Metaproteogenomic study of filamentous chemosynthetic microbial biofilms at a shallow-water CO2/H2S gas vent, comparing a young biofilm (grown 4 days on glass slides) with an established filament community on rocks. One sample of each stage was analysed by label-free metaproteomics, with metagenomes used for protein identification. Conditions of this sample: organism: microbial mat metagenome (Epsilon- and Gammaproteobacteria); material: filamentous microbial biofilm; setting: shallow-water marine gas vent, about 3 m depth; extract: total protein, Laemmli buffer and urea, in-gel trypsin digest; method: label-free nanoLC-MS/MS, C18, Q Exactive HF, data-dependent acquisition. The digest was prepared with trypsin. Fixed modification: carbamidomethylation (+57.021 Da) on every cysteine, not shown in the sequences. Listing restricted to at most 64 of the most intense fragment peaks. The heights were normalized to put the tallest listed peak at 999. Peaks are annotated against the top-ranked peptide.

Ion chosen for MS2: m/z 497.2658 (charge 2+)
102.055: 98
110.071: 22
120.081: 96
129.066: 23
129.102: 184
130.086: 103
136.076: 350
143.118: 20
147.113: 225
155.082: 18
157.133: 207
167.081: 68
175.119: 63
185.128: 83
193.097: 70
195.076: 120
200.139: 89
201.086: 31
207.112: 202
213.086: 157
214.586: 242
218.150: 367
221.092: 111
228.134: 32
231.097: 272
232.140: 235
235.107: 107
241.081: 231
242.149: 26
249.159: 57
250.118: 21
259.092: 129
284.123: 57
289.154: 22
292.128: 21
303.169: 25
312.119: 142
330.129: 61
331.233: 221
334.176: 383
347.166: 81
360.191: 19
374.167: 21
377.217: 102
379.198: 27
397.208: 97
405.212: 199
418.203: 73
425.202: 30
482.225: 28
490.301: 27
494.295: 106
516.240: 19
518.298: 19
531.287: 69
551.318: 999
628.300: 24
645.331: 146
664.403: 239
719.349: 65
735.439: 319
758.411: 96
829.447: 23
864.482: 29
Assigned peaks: y5 = 551.318 | int IGY = 334.176 | y2 = 218.150 | immonium Y = 136.076 | y7 = 735.439 | a2 = 231.097 | y6 = 664.403 | b2-H2O = 241.081 | y1 = 147.113 | y3 = 331.233 | int AI-CO = 157.133 | int AIGY = 405.212 | y1-H2O = 129.102 | b3-H2O = 312.119 | b2 = 259.092 | int GY = 221.092 | y4 = 494.295 | y1-NH3 = 130.086 | a1 = 102.055 | y2-H2O = 200.139 | int AI = 185.128 | int GY-CO = 193.097 | b3 = 330.129 | int EA = 201.086 | b4-H2O = 425.202 | y8 = 864.482 | b5-H2O = 482.225 | int AIG = 242.149
Top hit: EEAIGYLAK
Confidence: 0.99
Modifications: none; Formula: C45H72N10O15; Theoretical neutral mass: 992.5179 Da; Mass error: -0.8 ppm; Intensity explained: 68%; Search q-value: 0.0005; Precursor neutral mass: 992.517 Da; Residues the ladder does not order: none